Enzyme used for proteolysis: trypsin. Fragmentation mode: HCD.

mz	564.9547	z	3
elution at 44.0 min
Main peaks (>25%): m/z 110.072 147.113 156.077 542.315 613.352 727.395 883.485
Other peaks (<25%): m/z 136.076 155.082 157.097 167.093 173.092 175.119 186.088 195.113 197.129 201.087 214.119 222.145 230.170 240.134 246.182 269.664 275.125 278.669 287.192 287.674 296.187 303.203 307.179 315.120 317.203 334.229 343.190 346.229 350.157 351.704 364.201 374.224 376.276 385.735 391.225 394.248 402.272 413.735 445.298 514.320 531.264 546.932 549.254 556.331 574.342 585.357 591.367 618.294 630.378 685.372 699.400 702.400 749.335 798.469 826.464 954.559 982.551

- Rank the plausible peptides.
  SK[+229.1629]EQLEAEAQGHH
Estimated confidence: 99%

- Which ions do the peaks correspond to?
  110.072 imm. H, 156.077 y1, 230.170 tag ion, 556.331 b3-H2O, 278.669 b3-H2O++, 702.400 b4, 275.125 y2-H2O, 445.298 b2, 574.342 b3, 350.157 y3, 343.190 b4-NH3++, 749.335 y7, 549.254 y5, 685.372 b4-NH3, 351.704 b4++, 287.674 b3++

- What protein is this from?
  ATP synthase subunit d, mitochondrial (ATPsynD, Q24251), residues 166 to 178.

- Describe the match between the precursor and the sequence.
  By calculation the m/z is 564.9549, which means an error of -0.4 ppm.

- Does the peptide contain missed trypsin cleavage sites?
  Yes, 1: after K2.

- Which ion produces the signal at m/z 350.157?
  The ion y3 accounts for m/z 350.157: the last 3 residues (GHH), charge 1+.